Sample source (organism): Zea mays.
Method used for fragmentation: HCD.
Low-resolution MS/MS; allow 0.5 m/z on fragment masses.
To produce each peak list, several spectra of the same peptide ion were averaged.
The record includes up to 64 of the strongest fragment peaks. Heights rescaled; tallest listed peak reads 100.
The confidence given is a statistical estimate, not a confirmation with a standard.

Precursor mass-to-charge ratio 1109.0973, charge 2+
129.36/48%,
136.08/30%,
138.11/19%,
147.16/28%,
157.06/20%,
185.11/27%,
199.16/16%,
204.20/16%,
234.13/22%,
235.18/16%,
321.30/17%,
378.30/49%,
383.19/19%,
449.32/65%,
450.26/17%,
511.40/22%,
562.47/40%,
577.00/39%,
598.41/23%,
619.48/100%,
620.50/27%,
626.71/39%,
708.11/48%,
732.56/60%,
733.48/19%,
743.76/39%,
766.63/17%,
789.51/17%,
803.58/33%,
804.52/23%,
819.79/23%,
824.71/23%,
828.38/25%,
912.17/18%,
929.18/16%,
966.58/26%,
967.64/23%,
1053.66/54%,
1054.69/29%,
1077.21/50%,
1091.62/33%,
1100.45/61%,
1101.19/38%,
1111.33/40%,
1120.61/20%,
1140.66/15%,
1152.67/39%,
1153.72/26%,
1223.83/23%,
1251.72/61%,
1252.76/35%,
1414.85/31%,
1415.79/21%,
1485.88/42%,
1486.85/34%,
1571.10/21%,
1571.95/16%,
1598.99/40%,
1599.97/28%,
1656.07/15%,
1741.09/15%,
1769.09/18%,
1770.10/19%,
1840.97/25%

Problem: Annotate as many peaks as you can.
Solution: a1 or y1-H2O at 129.36, imm. Y at 136.08, y1 at 147.16, y2 at 234.13, y3 at 321.30, y4 at 378.30, y5 at 449.32, y5 isotope at 450.26, b4 at 511.40, y6 at 562.47, b10 2+ at 577.00, b5 at 598.41, y7 at 619.48, y7 isotope at 620.50, b11 2+ at 626.71, b12 2+ at 708.11, y8 at 732.56, y8 isotope at 733.48, b13 2+ at 743.76, y9 at 803.58, b7 at 824.71, y10 at 966.58, b9 at 1053.66, b9 isotope at 1054.69, prec-H2O 2+ at 1100.45, b10 at 1152.67, b10 isotope at 1153.72, a11 at 1223.83, b11 at 1251.72, b11 isotope at 1252.76, b12 at 1414.85, b12 isotope at 1415.79, b13 at 1485.88, b13 isotope at 1486.85, b14 at 1598.99, b14 isotope at 1599.97, b15 at 1656.07, a16 at 1741.09, b16 at 1769.09, b16 isotope at 1770.10

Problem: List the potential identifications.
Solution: {"RILQSPENDVVYALGLAGSSK": "99%"}

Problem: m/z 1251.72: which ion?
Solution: m/z 1251.72 represents b11, namely the first 11 residues (RILQSPENDVV), charge 1+.

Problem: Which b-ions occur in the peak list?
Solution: b4, b5, b7, b9, b10, b11, b12, b13, b14, b15 and b16.

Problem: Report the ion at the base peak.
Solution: Peak m/z 619.48 -> y7: the last 7 residues (GLAGSSK), charge 1+.

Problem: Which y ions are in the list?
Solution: y1, y2, y3, y4, y5, y6, y7, y8, y9 and y10.